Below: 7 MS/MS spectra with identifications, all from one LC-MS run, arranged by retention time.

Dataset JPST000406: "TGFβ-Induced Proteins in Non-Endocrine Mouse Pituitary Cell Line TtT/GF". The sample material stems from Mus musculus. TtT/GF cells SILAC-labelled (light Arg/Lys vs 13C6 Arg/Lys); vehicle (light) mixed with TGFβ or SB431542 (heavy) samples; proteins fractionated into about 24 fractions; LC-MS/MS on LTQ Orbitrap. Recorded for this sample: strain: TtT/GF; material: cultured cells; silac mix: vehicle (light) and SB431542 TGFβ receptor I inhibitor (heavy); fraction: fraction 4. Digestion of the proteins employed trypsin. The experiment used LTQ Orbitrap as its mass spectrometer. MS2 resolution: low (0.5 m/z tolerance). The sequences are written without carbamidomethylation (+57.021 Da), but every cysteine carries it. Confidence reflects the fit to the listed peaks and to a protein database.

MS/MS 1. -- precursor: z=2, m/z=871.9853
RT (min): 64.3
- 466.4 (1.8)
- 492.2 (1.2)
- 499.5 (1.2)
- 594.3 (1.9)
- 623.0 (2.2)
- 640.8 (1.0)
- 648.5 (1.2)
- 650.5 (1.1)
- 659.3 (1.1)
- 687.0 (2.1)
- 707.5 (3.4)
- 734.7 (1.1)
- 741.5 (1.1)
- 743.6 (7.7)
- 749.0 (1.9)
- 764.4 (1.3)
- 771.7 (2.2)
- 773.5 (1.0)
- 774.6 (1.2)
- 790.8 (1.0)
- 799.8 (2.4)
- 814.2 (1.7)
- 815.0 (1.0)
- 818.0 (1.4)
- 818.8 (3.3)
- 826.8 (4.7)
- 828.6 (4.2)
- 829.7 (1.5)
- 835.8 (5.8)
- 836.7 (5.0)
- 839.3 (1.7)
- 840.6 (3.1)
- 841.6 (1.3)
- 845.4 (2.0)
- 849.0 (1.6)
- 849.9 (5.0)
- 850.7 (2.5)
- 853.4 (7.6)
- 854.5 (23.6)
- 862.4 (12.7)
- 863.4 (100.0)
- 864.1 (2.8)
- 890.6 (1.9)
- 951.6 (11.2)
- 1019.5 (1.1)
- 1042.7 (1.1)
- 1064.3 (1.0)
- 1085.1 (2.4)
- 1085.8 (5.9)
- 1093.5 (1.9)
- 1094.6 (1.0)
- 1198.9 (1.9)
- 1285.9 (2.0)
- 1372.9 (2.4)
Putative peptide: QEISSLK[Label:13C(6)]DELQTALR[Label:13C(6)]
How sure: 99%
Molecular formula: C61[13C]12H127N21O27 | Intensity explained: 51% | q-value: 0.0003 | Source protein: Myosin phosphatase Rho-interacting protein (Mprip, P97434) | Residues whose order the peaks leave open: Q1-E2, S5-L6, D8-E9, L10-R15
Identified fragments: y6 = 707.5; y8 = 951.6; y9 = 1085.8; y11 = 1285.9; y12 = 1372.9; y12 2+ = 687.0; y13 2+ = 743.6; precursor-H2O 2+ = 863.4

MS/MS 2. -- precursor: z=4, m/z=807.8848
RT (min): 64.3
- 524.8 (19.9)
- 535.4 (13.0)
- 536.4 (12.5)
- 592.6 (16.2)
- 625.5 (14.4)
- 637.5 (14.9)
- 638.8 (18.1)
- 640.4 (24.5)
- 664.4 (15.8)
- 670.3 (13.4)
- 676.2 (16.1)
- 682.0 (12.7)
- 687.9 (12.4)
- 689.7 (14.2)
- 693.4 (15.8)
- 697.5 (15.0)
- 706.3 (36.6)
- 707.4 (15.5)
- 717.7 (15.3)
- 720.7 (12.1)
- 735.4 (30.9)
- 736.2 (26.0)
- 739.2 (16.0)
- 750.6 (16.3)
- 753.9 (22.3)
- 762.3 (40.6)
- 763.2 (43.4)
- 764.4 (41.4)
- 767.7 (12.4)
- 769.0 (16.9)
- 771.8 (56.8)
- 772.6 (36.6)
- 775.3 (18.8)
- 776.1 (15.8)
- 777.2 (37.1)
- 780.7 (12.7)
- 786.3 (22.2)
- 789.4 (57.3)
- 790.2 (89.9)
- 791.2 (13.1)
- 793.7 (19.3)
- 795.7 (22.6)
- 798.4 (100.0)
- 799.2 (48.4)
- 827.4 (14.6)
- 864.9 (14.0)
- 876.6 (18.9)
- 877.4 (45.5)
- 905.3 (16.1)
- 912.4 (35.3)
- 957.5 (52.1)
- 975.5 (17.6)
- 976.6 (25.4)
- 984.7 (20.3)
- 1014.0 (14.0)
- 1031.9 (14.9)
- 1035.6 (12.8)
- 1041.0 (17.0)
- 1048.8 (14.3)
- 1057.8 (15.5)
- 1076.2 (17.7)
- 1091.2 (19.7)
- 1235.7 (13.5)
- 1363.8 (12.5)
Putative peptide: YNDFLHDPLSLCEACNPK[Label:13C(6)]PNAENAISAR[Label:13C(6)]
How sure: 90%
Molecular formula: C125[13C]12H210N40O46S2 | Intensity explained: 32% | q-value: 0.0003 | Source protein: Putative phospholipase B-like 2 (Plbd2, Q3TCN2) | Residues whose order the peaks leave open: Y1-H6, P8-L9, E13-A14, P17-K18, P19-N20, A21-E22, N23-R28
Identified fragments: y6 = 637.5; y10 2+ = 524.8; y12 2+ = 640.4; y13 2+ = 697.5; y14 2+ = 777.2; y16 2+ = 877.4; y17 2+ = 957.5; y18 2+ = 1014.0; y19 2+ = 1057.8; b6 = 790.2; b7 = 905.3; b16 2+ = 975.5; b18 2+ = 1091.2; b20 3+ = 798.4; b6 isotope = 791.2

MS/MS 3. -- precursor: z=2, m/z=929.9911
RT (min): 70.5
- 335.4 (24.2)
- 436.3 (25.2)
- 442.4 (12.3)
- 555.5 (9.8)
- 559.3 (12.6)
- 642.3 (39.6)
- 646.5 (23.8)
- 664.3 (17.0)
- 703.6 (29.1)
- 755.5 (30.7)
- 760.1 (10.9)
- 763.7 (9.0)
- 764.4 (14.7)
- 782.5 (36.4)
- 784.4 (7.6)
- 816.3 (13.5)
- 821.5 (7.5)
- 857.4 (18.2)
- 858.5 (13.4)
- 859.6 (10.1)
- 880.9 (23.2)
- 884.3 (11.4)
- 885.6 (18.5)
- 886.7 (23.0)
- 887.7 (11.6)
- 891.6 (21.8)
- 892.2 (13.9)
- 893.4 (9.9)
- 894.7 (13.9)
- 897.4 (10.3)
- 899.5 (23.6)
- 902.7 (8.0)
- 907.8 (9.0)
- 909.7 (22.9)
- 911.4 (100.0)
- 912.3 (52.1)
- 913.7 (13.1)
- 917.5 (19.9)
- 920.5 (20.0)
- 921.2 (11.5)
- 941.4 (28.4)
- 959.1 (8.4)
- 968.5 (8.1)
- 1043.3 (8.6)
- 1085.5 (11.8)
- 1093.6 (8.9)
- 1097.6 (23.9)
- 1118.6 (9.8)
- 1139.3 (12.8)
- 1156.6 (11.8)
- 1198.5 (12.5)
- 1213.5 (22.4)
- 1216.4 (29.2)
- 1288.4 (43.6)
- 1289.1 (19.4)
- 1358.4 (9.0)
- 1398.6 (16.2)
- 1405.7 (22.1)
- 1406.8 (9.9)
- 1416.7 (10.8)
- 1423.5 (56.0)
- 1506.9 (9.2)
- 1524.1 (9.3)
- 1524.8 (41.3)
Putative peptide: NLLLGCENELGPITPGR[Label:13C(6)]
How sure: 85%
Molecular formula: C73[13C]6H133N23O26S | Intensity explained: 23% | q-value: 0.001 | Source protein: Oxysterol-binding protein-related protein 5 (Osbpl5, Q9ER64) | Residues whose order the peaks leave open: N1-L3, G5-L10, P12-T14, P15-R17
Identified fragments: y3 = 335.4; y6 = 646.5; y7 = 703.6; y13 = 1405.7; y14 2+ = 760.1; b10 = 1156.6; b11 = 1213.5; b14 = 1524.8; b7-H2O = 782.5; b8-NH3 = 897.4; b14-H2O = 1506.9; y4 or b4-H2O = 436.3; y8 or y15 2+ = 816.3; precursor-H2O 2+ = 921.2

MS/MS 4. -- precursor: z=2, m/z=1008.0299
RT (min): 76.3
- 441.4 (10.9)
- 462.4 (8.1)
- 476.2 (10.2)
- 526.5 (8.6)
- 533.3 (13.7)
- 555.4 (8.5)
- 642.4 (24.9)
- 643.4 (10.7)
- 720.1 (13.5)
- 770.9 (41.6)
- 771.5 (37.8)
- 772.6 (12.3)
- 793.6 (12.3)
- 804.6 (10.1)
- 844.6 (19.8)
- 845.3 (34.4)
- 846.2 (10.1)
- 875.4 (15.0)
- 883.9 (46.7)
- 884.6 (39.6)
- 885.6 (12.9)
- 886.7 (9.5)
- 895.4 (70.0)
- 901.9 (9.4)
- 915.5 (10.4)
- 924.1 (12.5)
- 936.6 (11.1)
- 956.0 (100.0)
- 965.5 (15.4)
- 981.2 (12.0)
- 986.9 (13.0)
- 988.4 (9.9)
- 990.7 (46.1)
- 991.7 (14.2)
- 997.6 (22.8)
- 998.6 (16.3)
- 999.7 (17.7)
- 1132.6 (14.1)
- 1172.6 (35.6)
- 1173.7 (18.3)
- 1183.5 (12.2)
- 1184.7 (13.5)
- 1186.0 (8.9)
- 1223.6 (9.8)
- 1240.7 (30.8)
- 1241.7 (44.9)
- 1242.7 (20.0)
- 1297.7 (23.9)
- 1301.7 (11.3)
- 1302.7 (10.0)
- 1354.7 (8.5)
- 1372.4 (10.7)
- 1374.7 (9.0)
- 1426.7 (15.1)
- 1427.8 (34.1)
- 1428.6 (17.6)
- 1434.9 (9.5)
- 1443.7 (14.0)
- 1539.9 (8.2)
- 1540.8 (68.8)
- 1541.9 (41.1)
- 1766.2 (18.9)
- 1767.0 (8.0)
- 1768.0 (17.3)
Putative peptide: K[Label:13C(6)]DPELWGSVLLESNPYR[Label:13C(6)]
How sure: 99%
Molecular formula: C79[13C]12H139N23O28 | Intensity explained: 30% | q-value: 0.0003 | Residues whose order the peaks leave open: K1-D2, P3-E4, S8-V9, P15-R17
Identified fragments: y3 = 441.4; y4 = 555.4; y5 = 642.4; y6 = 771.5; y7 = 884.6; y8 = 997.6; y10 = 1183.5; y11 = 1240.7; y12 = 1426.7; y13 = 1539.9; y13 2+ = 770.9; y15 = 1766.2; y15 2+ = 883.9; b4 = 476.2; y11-NH3 = 1223.6; a7 = 804.6; y5 isotope = 643.4; y6 isotope = 772.6; y7 isotope = 885.6; y8 isotope = 998.6

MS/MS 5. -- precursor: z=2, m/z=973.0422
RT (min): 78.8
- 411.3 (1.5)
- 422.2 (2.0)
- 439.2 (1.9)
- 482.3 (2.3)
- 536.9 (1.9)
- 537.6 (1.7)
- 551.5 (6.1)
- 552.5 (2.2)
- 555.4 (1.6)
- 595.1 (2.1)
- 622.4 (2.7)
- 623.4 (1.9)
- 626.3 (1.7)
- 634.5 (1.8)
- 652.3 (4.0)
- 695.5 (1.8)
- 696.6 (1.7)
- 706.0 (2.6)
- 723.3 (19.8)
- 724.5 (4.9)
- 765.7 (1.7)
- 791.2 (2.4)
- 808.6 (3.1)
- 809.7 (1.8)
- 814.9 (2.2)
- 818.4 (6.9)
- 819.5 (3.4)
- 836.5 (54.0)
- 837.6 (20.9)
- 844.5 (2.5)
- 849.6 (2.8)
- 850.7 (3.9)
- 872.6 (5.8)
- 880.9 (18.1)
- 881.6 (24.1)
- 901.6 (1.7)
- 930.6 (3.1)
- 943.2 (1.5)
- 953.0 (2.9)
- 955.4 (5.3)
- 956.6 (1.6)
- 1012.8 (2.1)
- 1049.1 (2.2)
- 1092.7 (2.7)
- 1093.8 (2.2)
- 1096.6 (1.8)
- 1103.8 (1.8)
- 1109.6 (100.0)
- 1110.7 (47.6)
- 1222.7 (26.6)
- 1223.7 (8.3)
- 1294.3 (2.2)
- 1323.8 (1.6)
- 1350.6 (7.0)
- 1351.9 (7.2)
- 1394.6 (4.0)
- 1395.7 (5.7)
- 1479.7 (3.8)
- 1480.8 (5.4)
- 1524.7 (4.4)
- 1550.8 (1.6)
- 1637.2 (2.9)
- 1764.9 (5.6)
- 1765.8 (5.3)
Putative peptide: IAPLAEGALPYNLAELQR[Label:13C(6)]
How sure: 99%
Molecular formula: C82[13C]6H143N23O26 | Intensity explained: 72% | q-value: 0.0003 | Source protein: Electrogenic aspartate/glutamate antiporter SLC25A12, mitochondrial (Slc25a12, Q8BH59) | Residues whose order the peaks leave open: I1-A2, P3-A5, P10-Y11, N12-L13, L16-Q17
Identified fragments: y3 = 422.2; y5 = 622.4; y7 = 849.6; y9 = 1109.6; y10 = 1222.7; y12 = 1350.6; y13 = 1479.7; y16 2+ = 880.9; b7 = 652.3; b8 = 723.3; b9 = 836.5; b11 = 1096.6; b14 = 1394.6; b17 = 1764.9; b9-H2O = 818.4; b8 isotope = 724.5; b9-H2O isotope = 819.5; b9 isotope = 837.6; y9 isotope = 1110.7; y10 isotope = 1223.7; b17 isotope = 1765.8

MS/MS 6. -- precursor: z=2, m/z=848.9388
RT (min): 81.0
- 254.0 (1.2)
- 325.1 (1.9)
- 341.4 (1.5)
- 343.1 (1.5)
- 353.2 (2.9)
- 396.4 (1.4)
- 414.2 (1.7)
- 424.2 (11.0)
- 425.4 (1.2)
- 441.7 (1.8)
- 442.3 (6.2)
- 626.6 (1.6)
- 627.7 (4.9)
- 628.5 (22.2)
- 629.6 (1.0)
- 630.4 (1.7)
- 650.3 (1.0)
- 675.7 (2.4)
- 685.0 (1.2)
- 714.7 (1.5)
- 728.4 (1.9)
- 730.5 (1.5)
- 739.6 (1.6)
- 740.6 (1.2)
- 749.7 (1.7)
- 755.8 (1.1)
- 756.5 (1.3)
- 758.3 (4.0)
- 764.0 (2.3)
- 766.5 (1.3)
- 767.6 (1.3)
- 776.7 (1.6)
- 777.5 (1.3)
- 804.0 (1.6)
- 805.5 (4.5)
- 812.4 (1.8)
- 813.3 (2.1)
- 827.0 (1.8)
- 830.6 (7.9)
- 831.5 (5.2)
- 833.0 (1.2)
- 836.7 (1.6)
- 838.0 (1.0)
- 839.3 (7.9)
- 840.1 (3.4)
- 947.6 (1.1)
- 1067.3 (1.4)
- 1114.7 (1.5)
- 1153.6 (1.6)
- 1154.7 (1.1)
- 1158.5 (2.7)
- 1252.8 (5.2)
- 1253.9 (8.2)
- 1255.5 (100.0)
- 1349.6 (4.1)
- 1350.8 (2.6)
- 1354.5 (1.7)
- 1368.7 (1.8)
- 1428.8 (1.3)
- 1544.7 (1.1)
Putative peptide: AVASLPPEQMFELMK[Label:13C(6)]
How sure: 99%
Molecular formula: C70[13C]6H123N17O22S2 | Intensity explained: 55% | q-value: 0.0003 | Residues whose order the peaks leave open: A3-L5, P7-K15
Identified fragments: y9 = 1158.5; y10 = 1255.5; y10 2+ = 628.5; y13 2+ = 764.0; y14 2+ = 813.3; b5 = 442.3; b5-H2O = 424.2; b5-H2O isotope = 425.4

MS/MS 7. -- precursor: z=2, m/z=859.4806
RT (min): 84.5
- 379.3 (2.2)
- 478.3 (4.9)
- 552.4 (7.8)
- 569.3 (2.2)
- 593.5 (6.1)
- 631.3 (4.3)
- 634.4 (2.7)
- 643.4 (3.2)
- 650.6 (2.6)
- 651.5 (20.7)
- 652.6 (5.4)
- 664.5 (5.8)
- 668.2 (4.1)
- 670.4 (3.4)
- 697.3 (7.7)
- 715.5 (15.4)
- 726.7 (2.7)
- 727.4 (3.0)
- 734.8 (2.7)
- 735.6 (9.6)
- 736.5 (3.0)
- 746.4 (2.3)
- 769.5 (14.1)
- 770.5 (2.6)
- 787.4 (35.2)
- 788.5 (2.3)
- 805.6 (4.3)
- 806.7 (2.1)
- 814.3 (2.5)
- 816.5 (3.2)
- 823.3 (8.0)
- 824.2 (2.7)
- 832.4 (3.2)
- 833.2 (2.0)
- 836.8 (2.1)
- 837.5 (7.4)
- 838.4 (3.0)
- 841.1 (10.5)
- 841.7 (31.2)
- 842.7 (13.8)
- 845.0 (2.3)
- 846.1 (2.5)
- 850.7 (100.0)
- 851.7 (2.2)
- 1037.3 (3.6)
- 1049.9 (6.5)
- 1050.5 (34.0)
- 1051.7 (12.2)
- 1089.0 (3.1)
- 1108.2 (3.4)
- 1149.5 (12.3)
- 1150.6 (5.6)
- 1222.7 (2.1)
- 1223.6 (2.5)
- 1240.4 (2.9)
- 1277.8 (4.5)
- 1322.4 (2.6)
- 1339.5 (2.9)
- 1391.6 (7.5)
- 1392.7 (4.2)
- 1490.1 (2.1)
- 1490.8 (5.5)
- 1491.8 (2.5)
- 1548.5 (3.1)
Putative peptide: QVVNQVWEAADVLIK[Label:13C(6)]
How sure: 99%
Molecular formula: C72[13C]6H126N20O23 | Intensity explained: 56% | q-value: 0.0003 | Source protein: E3 ubiquitin-protein ligase HUWE1 (Huwe1, Q7TMY8) | Residues whose order the peaks leave open: Q1-V2, W7-E8, L13-K15
Identified fragments: y3 = 379.3; y4 = 478.3; y5 = 593.5; y6 = 664.5; y7 = 735.6; y9 = 1050.5; y10 = 1149.5; y11 = 1277.8; y12 = 1391.6; y13 = 1490.8; b5 = 569.3; b6 = 668.2; b11 = 1240.4; b12 = 1339.5; b5-NH3 = 552.4; b6-NH3 = 651.5; b7-NH3 = 837.5; b11-H2O = 1222.7; b11-NH3 = 1223.6; precursor-H2O 2+ = 850.7; b6-NH3 isotope = 652.6; y7 isotope = 736.5; b7-NH3 isotope = 838.4; y9 isotope = 1051.7; y10 isotope = 1150.6; y12 isotope = 1392.7; y13 isotope = 1491.8